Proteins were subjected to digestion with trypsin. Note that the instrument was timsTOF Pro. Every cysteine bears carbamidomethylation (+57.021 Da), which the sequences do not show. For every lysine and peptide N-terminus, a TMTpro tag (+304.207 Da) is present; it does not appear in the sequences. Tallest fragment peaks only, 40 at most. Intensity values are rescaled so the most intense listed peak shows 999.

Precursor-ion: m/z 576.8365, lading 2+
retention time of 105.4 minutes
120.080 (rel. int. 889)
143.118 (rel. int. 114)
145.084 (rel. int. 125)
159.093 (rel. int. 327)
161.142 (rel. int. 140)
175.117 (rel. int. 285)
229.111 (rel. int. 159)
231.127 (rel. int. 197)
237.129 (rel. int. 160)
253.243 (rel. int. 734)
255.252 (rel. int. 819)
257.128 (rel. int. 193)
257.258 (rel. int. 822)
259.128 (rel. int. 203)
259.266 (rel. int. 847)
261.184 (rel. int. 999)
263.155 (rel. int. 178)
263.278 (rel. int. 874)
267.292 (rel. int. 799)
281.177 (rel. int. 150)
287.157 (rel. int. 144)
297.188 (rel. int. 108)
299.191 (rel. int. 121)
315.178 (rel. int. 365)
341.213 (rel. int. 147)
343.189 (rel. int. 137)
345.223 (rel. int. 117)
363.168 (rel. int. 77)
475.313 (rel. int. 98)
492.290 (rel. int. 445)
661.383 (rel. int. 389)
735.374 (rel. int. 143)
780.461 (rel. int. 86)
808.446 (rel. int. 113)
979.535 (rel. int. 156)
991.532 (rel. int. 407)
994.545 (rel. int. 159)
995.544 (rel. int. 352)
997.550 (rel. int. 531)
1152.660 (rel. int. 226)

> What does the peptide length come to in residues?
The peptide has 8 residues.

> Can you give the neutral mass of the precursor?
From (m/z − 1.00728) × 2 we get 1151.658 Da.

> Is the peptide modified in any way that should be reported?
No.

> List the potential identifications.
#1 IGADFLGR (very strong)

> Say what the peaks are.
120.080 F immonium
175.117 y1
345.223 y3
475.313 b2
492.290 y4
661.383 b4
735.374 y7
808.446 b5
1152.660 prec

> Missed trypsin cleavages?
None.

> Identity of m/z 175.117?
The peak at m/z 175.117 belongs to y1, i.e. the last residue (R), charge 1+.